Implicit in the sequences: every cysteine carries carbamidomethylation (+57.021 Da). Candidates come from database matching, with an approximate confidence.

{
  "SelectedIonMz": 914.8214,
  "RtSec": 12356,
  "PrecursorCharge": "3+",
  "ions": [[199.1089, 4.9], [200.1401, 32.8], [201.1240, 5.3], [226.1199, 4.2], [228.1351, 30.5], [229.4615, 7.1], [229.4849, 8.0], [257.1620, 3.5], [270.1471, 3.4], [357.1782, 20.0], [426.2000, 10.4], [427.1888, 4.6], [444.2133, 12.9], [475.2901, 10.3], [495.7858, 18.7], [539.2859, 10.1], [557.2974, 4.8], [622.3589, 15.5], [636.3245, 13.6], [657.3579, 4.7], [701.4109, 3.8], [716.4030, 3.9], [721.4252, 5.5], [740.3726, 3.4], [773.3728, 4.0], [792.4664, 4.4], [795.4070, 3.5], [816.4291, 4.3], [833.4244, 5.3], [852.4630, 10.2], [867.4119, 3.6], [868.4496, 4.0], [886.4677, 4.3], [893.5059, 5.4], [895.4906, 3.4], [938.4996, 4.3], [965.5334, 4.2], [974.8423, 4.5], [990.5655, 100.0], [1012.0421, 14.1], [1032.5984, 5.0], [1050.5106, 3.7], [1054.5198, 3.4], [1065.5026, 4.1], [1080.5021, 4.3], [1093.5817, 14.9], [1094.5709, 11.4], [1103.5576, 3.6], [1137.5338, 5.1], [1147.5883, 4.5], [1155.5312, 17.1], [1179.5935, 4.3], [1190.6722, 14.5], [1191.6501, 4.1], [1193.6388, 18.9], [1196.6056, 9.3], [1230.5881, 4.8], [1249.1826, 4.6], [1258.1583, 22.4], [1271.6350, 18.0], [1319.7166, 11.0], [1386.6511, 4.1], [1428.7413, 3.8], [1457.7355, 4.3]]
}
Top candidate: NLESLYFSNNKLESLPTAVFSLQK
Match confidence: 99%
Also possible: none close
Calculated monoisotopic mass: 2741.4276 Da | Matched intensity: 66% | Backbone bonds with an ion: 14 of 23 | Source protein: Volume-regulated anion channel subunit LRRC8D (Lrrc8d, Q8BGR2) | Taxon: Mus musculus | Measured neutral mass: 2741.442 Da
Matched peaks: 199.1089 (int PT), 200.1401 (a2+), 201.1240 (int SL), 228.1351 (b2+), 257.1620 (y2-H2O+), 270.1471 (int PTA), 357.1782 (b3+), 426.2000 (b4-H2O+), 427.1888 (b4-NH3+), 444.2133 (b4+), 475.2901 (y4+), 495.7858 (y9++), 539.2859 (b5-H2O+), 557.2974 (b5+), 622.3589 (y5+), 721.4252 (y6+), 792.4664 (y7+), 867.4119 (b7+), 886.4677 (y16-NH3++), 893.5059 (y8+), 938.4996 (y17++), 990.5655 (y9+), 1012.0421 (y18++), 1093.5817 (y19++), 1190.6722 (y11+), 1193.6388 (y21++), 1258.1583 (y22++), 1319.7166 (y12+)

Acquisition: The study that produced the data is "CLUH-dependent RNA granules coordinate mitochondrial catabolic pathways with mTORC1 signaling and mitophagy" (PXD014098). The analysed material came from Mus musculus. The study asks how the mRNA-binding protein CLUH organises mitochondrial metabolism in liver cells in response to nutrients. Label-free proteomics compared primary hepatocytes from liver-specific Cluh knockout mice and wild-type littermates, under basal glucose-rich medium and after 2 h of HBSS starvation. Proteins extracted in 4% SDS, acetone precipitated, reduced/alkylated, LysC/trypsin digested, SDB-RPS StageTip desalted; Easy nLC 1000 with 50 cm C18 column, 240 min gradient, Q Exactive Plus DDA top10 HCD; MaxQuant LFQ. Experimental condition: material: primary hepatocytes; genotype: liver-specific Cluh knockout. Cleavage enzyme: trypsin. Ions fragmented via HCD.